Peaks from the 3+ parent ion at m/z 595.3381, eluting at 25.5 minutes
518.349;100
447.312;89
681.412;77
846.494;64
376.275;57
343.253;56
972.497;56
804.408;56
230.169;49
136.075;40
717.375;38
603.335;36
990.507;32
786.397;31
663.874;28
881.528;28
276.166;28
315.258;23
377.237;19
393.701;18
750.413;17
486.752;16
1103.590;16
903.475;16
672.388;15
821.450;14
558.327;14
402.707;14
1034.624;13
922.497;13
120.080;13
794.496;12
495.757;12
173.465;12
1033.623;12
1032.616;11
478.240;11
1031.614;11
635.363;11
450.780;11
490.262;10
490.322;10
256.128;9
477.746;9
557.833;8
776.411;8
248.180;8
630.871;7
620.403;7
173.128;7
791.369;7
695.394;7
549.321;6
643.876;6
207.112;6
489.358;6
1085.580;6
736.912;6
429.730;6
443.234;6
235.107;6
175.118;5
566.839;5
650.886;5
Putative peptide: [+229.1629]-FPENSVSLYAAK[+229.1629] (prob. 99%)
Molecular formula: C77[13C]8H132N16[15N]2O23
Monoisotopic mass: 1782.9922 Da
Mass error: +0.2 ppm
Bond coverage: 10 of 11
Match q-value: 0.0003
From protein: 40S ribosomal protein S3 (CTHT_0026360, G0S6I7)
Position in protein: 82-93
Protein's organism: Chaetomium thermophilum
Order not fixed by the main ion series: P2-E3
Ion assignments:
518.349;100 "y3+"
447.312;89 "y2+"
681.412;77 "y4+"
846.494;64 "?"
376.275;57 "y1+"
343.253;56 "?"
972.497;56 "b7-H2O+"
804.408;56 "b5+"
230.169;49 "whole tag"
136.075;40 "imm Y"
717.375;38 "b4+"
603.335;36 "b3+"
990.507;32 "b7+"
786.397;31 "b5-H2O+"
663.874;28 "?"
881.528;28 "y6+"
276.166;28 "?"
315.258;23 "?"
377.237;19 "b1+"
393.701;18 "?"
750.413;17 "?"
486.752;16 "?"
1103.590;16 "b8+"
903.475;16 "b6+"
672.388;15 "?"
821.450;14 "?"
558.327;14 "?"
402.707;14 "?"
1034.624;13 "?"
922.497;13 "?"
120.080;13 "imm F"
794.496;12 "y5+"
495.757;12 "?"
173.465;12 "?"
1033.623;12 "?"
1032.616;11 "?"
478.240;11 "?"
1031.614;11 "?"
635.363;11 "?"
450.780;11 "?"
490.262;10 "?"
490.322;10 "?"
256.128;9 "?"
477.746;9 "?"
557.833;8 "?"
776.411;8 "a5+"
248.180;8 "?"
630.871;7 "?"
620.403;7 "?"
173.128;7 "?"
791.369;7 "?"
695.394;7 "?"
549.321;6 "?"
643.876;6 "?"
207.112;6 "internal YA-CO"
489.358;6 "?"
1085.580;6 "b8-H2O+"
736.912;6 "?"
429.730;6 "?"
443.234;6 "?"
235.107;6 "internal YA"
175.118;5 "?"
566.839;5 "?"
650.886;5 "?"

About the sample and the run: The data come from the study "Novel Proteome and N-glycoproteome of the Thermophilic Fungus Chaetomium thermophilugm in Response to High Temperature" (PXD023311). Organism(s): Thermochaetoides thermophila. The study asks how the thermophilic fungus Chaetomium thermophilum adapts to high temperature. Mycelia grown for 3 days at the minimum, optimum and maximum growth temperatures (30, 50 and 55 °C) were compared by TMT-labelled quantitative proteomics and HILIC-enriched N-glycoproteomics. Sample details: strain: CGMCC 3.17990; material: mycelium; medium: CCM medium; time: 3 days growth; temperature: 30, 50 and 55 °C mixed in one TMT set; fraction: 13. For digestion, trypsin was used. Mass spectrometer Q Exactive Plus, fragmentation HCD.